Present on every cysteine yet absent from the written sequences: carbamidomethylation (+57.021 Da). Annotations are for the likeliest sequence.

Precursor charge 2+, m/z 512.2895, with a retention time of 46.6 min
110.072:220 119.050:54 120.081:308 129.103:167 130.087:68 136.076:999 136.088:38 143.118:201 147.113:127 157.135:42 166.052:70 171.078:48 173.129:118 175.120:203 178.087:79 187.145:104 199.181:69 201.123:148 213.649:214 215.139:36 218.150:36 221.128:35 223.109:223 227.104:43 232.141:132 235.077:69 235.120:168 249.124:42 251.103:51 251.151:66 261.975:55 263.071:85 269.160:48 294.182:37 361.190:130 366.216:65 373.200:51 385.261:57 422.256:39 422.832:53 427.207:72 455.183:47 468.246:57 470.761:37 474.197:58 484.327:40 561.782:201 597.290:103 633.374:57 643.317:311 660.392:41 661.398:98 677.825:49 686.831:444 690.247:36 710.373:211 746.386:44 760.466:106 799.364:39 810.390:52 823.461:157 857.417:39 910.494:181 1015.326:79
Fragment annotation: {"y1+": 147.113, "y2+": 294.182, "y4+": 468.246, "y5+": 597.290, "y6+": 710.373, "y7+": 823.461, "y8+": 910.494, "b2+": 201.123, "y1-H2O+": 129.103, "y1-NH3+": 130.087, "a2+": 173.129, "imm. F": 120.081}
Top hit: ISIIESSFK (firm, 99%)
PTMs: none
Chemical formula: C47H78N10O15
Share of listed intensity explained: 23%
Protein match: WD repeat-containing protein 75 (wdr75, Q7ZVR1)
Residues whose order the peaks leave open: none

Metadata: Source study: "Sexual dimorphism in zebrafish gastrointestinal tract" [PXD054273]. Sample: Danio rerio. Proteins were proteolysed with trypsin. Fragmentation was carried out by HCD, with Q Exactive HF as the instrument.